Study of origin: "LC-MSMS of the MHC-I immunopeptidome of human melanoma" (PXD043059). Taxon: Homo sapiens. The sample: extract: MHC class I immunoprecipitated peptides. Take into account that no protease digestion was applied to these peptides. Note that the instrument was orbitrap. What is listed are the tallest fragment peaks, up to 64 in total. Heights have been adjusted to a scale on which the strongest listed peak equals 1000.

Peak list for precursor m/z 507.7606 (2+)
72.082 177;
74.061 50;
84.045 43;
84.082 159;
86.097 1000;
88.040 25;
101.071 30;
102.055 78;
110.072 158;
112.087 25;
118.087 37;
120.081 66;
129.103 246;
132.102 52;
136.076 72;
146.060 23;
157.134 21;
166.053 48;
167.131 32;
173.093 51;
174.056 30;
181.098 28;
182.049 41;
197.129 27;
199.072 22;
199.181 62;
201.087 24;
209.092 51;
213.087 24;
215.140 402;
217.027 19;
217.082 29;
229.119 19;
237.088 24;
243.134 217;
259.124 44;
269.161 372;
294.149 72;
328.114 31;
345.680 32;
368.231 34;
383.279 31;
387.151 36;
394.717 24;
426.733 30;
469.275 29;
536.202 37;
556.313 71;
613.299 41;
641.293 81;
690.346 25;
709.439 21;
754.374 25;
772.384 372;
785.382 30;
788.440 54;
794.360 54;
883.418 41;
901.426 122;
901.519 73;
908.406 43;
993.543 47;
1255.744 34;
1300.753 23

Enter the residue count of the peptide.
Number of residues: 9.

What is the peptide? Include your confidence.
IESESTVHI
Reliability: 0.99

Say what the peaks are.
72.08: imm(V)
74.06: imm(T)
84.05: imm(E-H2O)
86.10: imm(L/I)
102.06: imm(E)
110.07: imm(H)
132.10: y1
199.07: internal ES-H2O
215.14: a2
217.08: internal ES
243.13: b2
269.16: y2
368.23: y3
469.28: y4
556.31: y5
754.37: y7-H2O
772.38: y7
883.42: b8
901.43: y8

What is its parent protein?
Serine/threonine-protein kinase SMG1 (SMG1, Q96Q15), residues 1584 to 1592.